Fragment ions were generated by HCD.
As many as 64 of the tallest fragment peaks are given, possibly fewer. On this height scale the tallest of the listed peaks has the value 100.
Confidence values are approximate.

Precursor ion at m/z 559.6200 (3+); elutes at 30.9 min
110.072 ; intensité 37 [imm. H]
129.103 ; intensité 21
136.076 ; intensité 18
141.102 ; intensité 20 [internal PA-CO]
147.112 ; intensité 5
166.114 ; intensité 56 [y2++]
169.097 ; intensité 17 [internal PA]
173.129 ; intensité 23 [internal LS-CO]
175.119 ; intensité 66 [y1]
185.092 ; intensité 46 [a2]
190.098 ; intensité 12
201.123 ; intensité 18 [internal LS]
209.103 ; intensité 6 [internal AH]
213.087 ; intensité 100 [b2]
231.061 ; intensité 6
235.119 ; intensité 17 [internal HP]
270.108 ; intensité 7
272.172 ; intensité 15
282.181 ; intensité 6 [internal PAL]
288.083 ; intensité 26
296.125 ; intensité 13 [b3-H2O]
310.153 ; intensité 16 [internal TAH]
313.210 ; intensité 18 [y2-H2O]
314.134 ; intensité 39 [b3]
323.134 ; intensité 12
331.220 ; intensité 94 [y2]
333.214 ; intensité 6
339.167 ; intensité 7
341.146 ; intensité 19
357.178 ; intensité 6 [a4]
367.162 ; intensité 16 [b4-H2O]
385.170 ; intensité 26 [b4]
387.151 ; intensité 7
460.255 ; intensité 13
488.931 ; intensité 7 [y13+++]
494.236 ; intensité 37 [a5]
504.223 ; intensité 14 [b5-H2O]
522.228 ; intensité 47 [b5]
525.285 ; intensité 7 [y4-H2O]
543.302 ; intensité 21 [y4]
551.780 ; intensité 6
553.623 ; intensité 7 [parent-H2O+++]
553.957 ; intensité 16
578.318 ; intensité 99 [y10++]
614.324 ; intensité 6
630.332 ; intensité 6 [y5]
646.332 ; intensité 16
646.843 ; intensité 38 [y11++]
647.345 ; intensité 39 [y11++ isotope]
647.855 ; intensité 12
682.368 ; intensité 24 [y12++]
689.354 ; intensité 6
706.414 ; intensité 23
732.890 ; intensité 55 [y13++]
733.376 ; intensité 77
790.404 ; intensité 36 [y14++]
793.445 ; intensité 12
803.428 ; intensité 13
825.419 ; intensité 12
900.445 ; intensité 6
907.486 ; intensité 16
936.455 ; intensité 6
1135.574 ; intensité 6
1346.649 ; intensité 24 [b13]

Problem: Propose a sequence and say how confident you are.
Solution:
1. PDTAHPALMLSPDRR	very strong